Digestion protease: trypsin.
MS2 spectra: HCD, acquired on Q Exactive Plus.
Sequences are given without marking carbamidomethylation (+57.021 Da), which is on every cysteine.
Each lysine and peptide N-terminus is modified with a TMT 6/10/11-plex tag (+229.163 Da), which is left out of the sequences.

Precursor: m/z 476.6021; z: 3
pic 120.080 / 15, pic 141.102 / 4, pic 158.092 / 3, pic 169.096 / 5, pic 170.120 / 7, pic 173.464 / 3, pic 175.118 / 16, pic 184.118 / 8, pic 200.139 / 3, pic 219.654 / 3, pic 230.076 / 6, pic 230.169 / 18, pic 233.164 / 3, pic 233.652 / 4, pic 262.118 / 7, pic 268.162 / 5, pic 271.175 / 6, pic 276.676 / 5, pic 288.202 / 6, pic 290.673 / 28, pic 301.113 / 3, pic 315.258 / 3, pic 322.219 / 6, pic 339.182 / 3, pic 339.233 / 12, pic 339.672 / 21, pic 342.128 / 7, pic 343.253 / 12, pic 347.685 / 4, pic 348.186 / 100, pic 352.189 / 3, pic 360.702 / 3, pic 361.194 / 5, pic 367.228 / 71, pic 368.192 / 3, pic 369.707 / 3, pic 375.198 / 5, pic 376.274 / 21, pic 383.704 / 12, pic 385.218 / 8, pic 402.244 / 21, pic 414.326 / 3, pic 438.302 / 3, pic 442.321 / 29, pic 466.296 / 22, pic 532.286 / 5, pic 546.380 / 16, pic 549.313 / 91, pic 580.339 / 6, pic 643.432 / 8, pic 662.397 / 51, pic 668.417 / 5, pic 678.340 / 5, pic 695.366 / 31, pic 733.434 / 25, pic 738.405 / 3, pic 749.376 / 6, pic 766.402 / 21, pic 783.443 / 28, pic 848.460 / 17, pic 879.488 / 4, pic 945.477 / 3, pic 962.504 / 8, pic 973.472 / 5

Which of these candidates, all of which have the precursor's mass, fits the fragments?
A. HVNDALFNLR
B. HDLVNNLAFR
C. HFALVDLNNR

HVNDALFNLR, option A.

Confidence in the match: near certain
Peak assignments: [(348.186, "b(4) 2+"), (549.313, "y(4)"), (367.228, "b(1)"), (662.397, "y(5)"), (695.366, "b(4)"), (290.673, "b(3) 2+"), (733.434, "y(6)"), (466.296, "b(2)"), (402.244, "y(3)"), (339.672, "b(4)-NH3 2+"), (766.402, "b(5)"), (230.169, "whole tag"), (848.460, "y(7)"), (175.118, "y(1)"), (120.080, "imm(F)"), (339.233, "a(1)"), (383.704, "b(5) 2+"), (385.218, "y(3)-NH3"), (962.504, "y(8)"), (184.118, "b(1) 2+"), (262.118, "int. FN"), (288.202, "y(2)"), (749.376, "b(5)-NH3"), (580.339, "b(3)"), (230.076, "int. ND"), (271.175, "y(2)-NH3"), (532.286, "y(4)-NH3"), (375.198, "int. LFN"), (678.340, "b(4)-NH3"), (233.652, "b(2) 2+"), (879.488, "b(6)"), (738.405, "a(5)"), (301.113, "int. NDA"), (438.302, "a(2)"), (339.182, "b(4)-H2O 2+"), (158.092, "y(1)-NH3"), (945.477, "y(8)-NH3")]
Another precursor seems to contribute: LVPEDPAVK, charge 3, m/z 475.96; its peaks: y(1) 376.274, b(2) 442.321, y(3) 546.380, y(4) 643.432, b(4) 668.417, b(5) 783.443